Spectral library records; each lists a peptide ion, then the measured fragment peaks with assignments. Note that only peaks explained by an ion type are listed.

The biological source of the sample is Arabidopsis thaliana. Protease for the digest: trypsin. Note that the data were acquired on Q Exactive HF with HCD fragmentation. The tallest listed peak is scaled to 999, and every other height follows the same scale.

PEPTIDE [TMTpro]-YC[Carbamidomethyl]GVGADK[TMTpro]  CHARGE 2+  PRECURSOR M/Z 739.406
(305.214 590) tag ion; (317.128 44) internal C[Carbamidomethyl]GV; (440.283 370) a(1); (451.320 999) y(1); (468.278 698) b(1); (566.348 290) y(2); (600.316 137) a(2); (628.309 289) b(2); (637.385 147) y(3); (685.330 418) b(3)
(694.406 669) y(4); (756.403 346) a(4); (784.398 444) b(4); (793.473 116) y(5); (841.420 247) b(5); (850.495 258) y(6); (884.462 60) a(6); (912.455 172) b(6); (993.502 37) y(7)-NH3; (1010.526 295) y(7)
(1027.483 398) b(7)
Reliability: 0.99

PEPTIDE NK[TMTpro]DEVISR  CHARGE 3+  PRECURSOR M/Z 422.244
(102.055 102) immonium E; (112.087 110) immonium R-NH3; (158.092 175) y(1)-NH3; (175.119 554) y(1); (188.123 42) y(3) 2+; (245.125 213) y(2)-NH3; (262.151 213) y(2); (265.667 82) b(2)-NH3 2+; (302.175 35) y(5) 2+; (305.214 999) tag ion
(344.145 84) internal DEV; (357.225 47) y(3)-H2O; (358.208 70) y(3)-NH3; (375.235 443) y(3); (474.304 437) y(4); (547.353 178) b(2); (585.336 112) y(5)-H2O; (603.346 234) y(5); (662.382 53) b(3); (700.364 33) y(6)-H2O
(718.373 279) y(6)
Reliability: 0.99

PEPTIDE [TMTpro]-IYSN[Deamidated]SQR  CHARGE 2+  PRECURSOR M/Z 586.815
(101.071 109) immonium Q; (112.087 111) immonium R-NH3; (136.076 243) immonium Y; (158.093 191) y(1)-NH3; (175.119 789) y(1); (286.153 62) y(2)-NH3; (303.177 79) y(2); (305.214 319) tag ion; (373.182 73) y(3)-NH3; (390.210 999) y(3)
(390.304 131) a(1); (418.299 270) b(1); (505.237 57) y(4); (581.361 124) b(2); (668.395 73) b(3); (755.331 141) y(6); (783.421 229) b(4); (870.453 61) b(5)
Reliability: 0.99

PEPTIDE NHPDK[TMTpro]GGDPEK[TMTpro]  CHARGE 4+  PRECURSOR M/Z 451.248
(102.055 128) immonium E; (110.072 487) immonium H; (185.092 53) internal PD-CO; (199.108 145) internal PE-CO; (213.087 53) internal PD; (224.114 179) a(2); (227.103 160) internal PE; (235.083 899) b(2)-NH3; (252.109 999) b(2); (305.214 519) tag ion
(330.206 116) y(3)-H2O 2+; (339.212 103) y(3) 2+; (434.294 269) y(1)-NH3; (448.750 87) b(5) 2+; (464.189 36) b(4); (477.260 40) b(6) 2+; (497.258 67) b(7)-NH3 2+; (505.770 77) b(7) 2+; (554.771 118) b(8)-NH3 2+; (562.352 248) y(2)-H2O
(563.284 251) b(8) 2+; (580.363 274) y(2); (645.389 68) internal PDK[TMTpro]; (662.378 154) internal DK[TMTpro]GG; (677.415 36) y(3); (759.433 84) internal PDK[TMTpro]GG; (874.458 607) internal PDK[TMTpro]GGD
Reliability: 0.99

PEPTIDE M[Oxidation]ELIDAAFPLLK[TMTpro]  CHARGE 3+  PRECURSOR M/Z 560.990
(102.055 24) immonium E; (120.081 999) immonium F; (183.149 470) internal PL-CO; (187.071 25) internal DA; (201.123 20) internal ID-CO; (211.144 248) internal PL; (213.086 49) b(2)-CH4SO; (217.134 25) internal FP-CO; (229.118 27) internal ID; (245.129 21) internal FP
(249.091 34) a(2); (258.108 56) internal DAA; (259.075 46) b(2)-H2O; (277.085 182) b(2); (300.154 27) internal IDA; (305.213 60) tag ion; (326.171 61) b(3)-CH4SO; (342.203 19) internal LID; (371.192 20) internal IDAA; (372.158 33) b(3)-H2O
(387.773 43) y(4) 2+; (390.169 267) b(3); (439.254 21) b(4)-CH4SO; (451.319 695) y(1); (475.257 18) a(4); (503.254 32) b(4); (564.403 670) y(2); (618.279 31) b(5); (625.322 19) b(6)-CH4SO; (677.487 187) y(3)
(689.314 38) b(6); (696.354 38) b(7)-CH4SO; (760.351 72) b(7); (774.539 168) y(4)
Reliability: 0.99